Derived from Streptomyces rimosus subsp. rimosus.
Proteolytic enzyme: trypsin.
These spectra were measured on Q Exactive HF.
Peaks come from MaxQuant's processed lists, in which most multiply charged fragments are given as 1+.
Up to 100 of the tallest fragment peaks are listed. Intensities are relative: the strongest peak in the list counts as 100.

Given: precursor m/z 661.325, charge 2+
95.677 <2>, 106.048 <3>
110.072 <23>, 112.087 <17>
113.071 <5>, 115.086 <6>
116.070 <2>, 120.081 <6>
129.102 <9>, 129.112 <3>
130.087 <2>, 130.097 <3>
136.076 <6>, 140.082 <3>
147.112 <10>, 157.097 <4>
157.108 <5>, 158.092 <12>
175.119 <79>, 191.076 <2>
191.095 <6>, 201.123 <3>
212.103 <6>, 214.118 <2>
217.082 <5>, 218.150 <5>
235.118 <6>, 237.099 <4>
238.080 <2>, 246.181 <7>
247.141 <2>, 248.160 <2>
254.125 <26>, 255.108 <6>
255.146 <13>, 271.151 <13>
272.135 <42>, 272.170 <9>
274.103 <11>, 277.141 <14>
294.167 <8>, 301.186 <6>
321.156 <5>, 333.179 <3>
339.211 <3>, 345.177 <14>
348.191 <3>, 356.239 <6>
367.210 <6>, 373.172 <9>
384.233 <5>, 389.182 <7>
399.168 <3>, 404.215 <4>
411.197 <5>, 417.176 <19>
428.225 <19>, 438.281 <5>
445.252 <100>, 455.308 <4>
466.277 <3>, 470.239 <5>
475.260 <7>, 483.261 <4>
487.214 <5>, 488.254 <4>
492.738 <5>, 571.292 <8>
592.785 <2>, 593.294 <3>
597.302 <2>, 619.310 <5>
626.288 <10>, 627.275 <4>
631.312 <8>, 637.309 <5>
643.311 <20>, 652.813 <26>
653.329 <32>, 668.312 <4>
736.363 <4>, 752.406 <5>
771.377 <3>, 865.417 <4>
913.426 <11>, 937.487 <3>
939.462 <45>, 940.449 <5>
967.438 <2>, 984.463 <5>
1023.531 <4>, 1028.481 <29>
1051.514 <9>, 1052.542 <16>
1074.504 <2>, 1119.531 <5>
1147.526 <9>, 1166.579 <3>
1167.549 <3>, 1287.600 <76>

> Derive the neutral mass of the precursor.
Result 1320.635 Da; calc: (m/z − 1.00728) × 2.

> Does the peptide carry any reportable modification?
No, nothing to report.

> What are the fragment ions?
y1 +R	175.119
y5	637.309
y6 +V	736.363
y7 +E	865.417
y8 +Y	1028.481
y9(2+) +R	592.785
b2 +HR	294.167
b7	913.426
b8 +A	984.463
b8(2+)	492.738
b9 +Y	1147.526
y1-H2O	157.108
y1-NH3	158.092
y2-NH3	321.156
y9-H2O	1166.579
y9-NH3	1167.549
b2-NH3	277.141
b5-NH3	668.312
b8-NH3	967.438
a9	1119.531
prec-NH3(2+)	652.813
immonium H	110.072
immonium R-NH3	112.087
immonium R	129.112
immonium Y	136.076

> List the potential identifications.
HRYEVNNAYR
Confidence: firm